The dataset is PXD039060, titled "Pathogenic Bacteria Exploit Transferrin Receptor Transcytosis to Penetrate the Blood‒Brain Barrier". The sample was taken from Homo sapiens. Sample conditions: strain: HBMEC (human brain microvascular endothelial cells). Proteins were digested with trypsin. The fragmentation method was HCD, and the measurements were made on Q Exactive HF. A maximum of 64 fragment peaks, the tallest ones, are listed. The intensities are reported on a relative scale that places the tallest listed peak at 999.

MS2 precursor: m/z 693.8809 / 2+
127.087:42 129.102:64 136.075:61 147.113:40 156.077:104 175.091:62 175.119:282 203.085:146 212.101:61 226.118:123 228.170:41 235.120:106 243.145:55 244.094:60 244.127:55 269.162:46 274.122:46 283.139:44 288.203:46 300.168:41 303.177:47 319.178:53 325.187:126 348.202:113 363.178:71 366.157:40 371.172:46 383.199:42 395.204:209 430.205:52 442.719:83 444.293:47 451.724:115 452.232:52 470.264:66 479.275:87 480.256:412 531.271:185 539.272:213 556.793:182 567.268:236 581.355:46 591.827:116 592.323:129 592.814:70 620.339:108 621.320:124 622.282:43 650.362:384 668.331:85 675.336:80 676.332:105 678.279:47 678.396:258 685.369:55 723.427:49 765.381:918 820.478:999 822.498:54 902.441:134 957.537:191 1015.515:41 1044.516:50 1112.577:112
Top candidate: FGPQHPAAHGVLR
Estimated probability: 0.90
Calculated mass: 1385.7317 Da
Precursor mass error: +11.2 ppm
Intensity explained: 33%
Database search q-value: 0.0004
Protein match: NADH dehydrogenase [ubiquinone] iron-sulfur protein 2, mitochondrial (NDUFS2, O75306)
Residues: 84-96
Protein's organism: Homo sapiens
Residues the ladder does not order: P3-Q4, G10-V11
Explained peaks: 175.12 = y(1) | 288.20 = y(2) | 444.29 = y(4) | 581.36 = y(5) | 723.43 = y(7) | 820.48 = y(8) | 957.54 = y(9) | 479.28 = y(9) 2+ | 591.83 = y(11) 2+ | 620.34 = y(12) 2+ | 430.21 = b(4) | 567.27 = b(5) | 539.27 = a(5) | 283.14 = GPQ internal | 363.18 = PQH internal | 592.32 = y(11) 2+ M+1